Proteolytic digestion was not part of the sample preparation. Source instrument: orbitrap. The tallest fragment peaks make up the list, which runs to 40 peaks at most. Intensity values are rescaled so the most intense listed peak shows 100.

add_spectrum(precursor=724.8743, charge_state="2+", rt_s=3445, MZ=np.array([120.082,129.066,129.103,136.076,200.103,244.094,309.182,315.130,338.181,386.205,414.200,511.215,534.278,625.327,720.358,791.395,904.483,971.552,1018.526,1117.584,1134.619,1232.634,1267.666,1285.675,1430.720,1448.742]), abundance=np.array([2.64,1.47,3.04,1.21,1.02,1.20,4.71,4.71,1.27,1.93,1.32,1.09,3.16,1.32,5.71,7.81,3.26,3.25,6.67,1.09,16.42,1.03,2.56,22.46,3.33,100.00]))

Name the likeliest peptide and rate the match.
AGADVNLAWGRRY (very strong, 99%)

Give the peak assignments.
prec	1448.742
y9	1134.619
y6-NH3	791.395
y8-NH3	1018.526
y5-NH3	720.358
b4	315.130
y7-NH3	904.483
y4-NH3	534.278
b12	1267.666
a5	386.205
b2	129.066
b5	414.200
y10²⁺	625.327
y2	338.181
imm. Y	136.076
internal-GAD	244.094
y9-NH3	1117.584
b6-NH3	511.215
b3	200.103